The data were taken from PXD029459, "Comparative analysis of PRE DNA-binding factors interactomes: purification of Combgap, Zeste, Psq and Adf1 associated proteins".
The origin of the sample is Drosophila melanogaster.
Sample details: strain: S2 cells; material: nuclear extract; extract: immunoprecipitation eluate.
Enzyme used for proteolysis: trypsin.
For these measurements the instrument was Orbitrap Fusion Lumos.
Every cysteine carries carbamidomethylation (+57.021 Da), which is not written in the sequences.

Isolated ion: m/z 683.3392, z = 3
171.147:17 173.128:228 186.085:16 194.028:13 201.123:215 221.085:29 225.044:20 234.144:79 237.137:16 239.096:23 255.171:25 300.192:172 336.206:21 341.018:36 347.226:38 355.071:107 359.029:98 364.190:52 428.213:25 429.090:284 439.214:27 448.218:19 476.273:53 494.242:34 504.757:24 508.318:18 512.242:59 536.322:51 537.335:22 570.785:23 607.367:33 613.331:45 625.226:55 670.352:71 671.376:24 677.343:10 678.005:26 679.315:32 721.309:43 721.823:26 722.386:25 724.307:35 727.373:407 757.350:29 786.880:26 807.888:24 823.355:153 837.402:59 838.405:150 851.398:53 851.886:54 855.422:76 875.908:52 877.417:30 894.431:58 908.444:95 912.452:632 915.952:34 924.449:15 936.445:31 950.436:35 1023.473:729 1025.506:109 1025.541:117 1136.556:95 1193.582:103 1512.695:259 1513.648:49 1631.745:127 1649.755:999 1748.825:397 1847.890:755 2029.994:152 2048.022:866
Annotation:
234.144: y2 +SK
347.226: y3 +L
476.273: y4 +E
613.331: y5 +H
670.352: y6 +G
727.373: y7 +G
364.190: y7^2
855.422: y8 +Q
428.213: y8^2
912.452: y9 +G
1025.541: y10 +L
570.785: y11^2 +D
1512.695: y15
1649.755: y16 +H
1748.825: y17 +V
1847.890: y18 +V
924.449: y18^2
201.123: b2 +TV
300.192: b3 +V
536.322: b5 +VH
722.386: b7 +AD
908.444: b9 +AD
1023.473: b10 +D
512.242: b10^2
1136.556: b11 +L
1193.582: b12 +G
786.880: b16^2
851.398: b17^2 +E
838.405: y8-NH3
894.431: y9-H2O
448.218: y9-NH3^2
504.757: y10-NH3^2
1631.745: y16-H2O
173.128: a2
677.343: precursor-H2O^3
237.137: internal VH
Best match: TVVVHADADDLGQGGHELSK 0.99
Mods: none; Chemical formula: C86H138N26O32; Protein match: Superoxide dismutase [Cu-Zn] (Sod1, P61851); Position in protein: 115-134; Measured neutral mass: 2046.996 Da